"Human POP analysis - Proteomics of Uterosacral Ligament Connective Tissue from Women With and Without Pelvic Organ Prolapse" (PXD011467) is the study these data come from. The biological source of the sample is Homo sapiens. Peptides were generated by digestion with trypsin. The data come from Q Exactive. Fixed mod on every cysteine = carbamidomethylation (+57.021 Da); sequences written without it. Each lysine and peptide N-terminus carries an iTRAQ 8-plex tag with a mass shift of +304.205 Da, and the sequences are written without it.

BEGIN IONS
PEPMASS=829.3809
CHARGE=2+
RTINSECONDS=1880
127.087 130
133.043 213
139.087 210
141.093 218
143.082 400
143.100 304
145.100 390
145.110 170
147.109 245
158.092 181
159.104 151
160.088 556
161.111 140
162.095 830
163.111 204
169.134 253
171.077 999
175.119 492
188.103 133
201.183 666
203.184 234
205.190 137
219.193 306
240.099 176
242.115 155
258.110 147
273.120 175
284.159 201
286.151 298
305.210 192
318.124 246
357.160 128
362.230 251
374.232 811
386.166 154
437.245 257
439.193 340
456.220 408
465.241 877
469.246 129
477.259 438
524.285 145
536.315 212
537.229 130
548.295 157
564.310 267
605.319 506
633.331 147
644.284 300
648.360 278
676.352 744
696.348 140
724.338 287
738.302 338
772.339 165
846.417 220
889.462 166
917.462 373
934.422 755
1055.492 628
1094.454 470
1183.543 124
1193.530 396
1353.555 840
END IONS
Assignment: CVCPVSNAMCR
P(correct): 99%
PTMs: only the fixed ones; Formula: C58[13C]7H112N21[15N]O20S4; Explained intensity: 28%; Bond coverage: 6 of 10; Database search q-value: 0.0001; Source protein: EGF-containing fibulin-like extracellular matrix protein 1 (EFEMP1, Q12805); Species: Homo sapiens; Order not shown by the fragments: P4-V5, S6-N7, A8-C10
Peak identities:
175.12 → y1
537.23 → y4
738.30 → y6
934.42 → y8
1094.45 → y9
1193.53 → y10
465.24 → b1
564.31 → b2
724.34 → b3
158.09 → y1-NH3
318.12 → y2-NH3
437.25 → a1
536.32 → a2
696.35 → a3
273.12 → int. SNA
284.16 → int. PVS
357.16 → int. VCP
133.04 → immonium C(cam)